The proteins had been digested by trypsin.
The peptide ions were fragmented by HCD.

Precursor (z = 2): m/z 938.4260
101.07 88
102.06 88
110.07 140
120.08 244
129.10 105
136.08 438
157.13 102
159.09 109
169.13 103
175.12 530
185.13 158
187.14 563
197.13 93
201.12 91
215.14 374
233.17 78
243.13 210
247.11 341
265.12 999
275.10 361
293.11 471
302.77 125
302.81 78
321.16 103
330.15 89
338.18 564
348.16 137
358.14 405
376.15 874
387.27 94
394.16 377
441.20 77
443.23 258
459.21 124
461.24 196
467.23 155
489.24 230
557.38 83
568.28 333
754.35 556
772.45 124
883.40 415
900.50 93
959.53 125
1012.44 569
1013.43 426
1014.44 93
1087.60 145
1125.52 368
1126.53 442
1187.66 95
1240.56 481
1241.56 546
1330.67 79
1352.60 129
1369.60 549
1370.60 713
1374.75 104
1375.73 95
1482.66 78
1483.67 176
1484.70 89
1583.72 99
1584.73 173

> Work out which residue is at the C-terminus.
Arginine, written R.

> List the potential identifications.
1. EYTIEDLEEWTEYR (very high, 99%)

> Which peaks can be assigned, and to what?
y1 at 175.12; y2 at 338.18; y3 at 467.23; y4 at 568.28; y5 at 754.35; y6 at 883.40; y7 at 1012.44; y8 at 1125.52; y9 at 1240.56; y10 at 1369.60; y12 at 1583.72; b2 at 293.11; b3 at 394.16; y2-NH3 at 321.16; b2-H2O at 275.10; b3-H2O at 376.15; b4-H2O at 489.24; a1 at 102.06; a2 at 265.12; TI-CO internal at 187.14; TI-H2O internal at 197.13; TI internal at 215.14; IE internal at 243.13; TIED internal at 459.21; Imm-Y at 136.08; Imm-W at 159.09; y8 13C at 1126.53; y9 13C at 1241.56; y10 13C at 1370.60; y12 13C at 1584.73

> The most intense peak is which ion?
The ion at m/z 265.12 is a2, corresponding to the first 2 residues (EY), charge 1+, minus CO.

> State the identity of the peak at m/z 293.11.
The ion at m/z 293.11 is b2, corresponding to the first 2 residues (EY), charge 1+.

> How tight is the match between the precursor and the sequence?
The deviation from the calculated m/z of 938.4178 is +8.7 ppm.

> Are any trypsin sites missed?
Zero.